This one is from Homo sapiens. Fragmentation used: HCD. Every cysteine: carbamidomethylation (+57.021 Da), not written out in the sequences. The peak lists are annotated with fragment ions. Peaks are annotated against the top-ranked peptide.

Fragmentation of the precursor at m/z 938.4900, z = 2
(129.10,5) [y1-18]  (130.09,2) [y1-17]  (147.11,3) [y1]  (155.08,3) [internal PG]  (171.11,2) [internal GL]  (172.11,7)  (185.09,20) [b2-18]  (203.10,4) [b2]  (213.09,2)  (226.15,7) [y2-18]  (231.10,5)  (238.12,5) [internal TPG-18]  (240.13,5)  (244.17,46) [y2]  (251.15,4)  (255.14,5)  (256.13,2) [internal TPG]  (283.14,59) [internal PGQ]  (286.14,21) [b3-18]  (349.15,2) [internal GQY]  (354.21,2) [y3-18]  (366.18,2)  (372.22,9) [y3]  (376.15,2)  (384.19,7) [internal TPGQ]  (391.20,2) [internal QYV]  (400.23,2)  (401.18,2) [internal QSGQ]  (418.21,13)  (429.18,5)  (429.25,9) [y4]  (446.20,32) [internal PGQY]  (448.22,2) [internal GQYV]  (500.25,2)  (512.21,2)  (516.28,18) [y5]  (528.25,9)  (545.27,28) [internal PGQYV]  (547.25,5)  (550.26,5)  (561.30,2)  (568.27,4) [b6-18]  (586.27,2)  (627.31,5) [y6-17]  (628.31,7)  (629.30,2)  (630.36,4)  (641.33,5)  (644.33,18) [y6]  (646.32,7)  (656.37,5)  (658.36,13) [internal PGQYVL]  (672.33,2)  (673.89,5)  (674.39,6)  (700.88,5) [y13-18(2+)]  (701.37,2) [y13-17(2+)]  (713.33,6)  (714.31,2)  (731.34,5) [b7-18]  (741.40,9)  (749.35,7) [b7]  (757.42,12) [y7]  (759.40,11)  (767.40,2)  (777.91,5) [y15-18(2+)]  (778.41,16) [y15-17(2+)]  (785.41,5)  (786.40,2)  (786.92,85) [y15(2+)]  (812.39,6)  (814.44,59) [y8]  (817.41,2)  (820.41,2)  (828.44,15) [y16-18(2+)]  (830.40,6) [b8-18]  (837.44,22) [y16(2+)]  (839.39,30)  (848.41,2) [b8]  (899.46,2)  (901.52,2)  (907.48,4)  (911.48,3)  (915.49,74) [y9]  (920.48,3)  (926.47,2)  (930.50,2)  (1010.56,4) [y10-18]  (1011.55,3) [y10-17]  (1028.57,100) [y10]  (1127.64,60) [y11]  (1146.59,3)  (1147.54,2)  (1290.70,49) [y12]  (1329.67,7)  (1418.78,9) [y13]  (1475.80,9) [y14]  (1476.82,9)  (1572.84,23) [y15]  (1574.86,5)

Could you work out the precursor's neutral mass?
Neutral mass = 2 × (m/z − 1.00728) = 1874.965 Da.

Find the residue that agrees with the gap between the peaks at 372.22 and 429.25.
Peak-to-peak difference 57.03; matches glycine (G), residue mass 57.02.

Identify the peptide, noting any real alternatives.
TTTPGQYVLTGLQSGQPK
P(correct): 99%

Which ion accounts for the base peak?
At m/z 1028.57 the ion is y10, which denotes the last 10 residues (LTGLQSGQPK), charge 1+.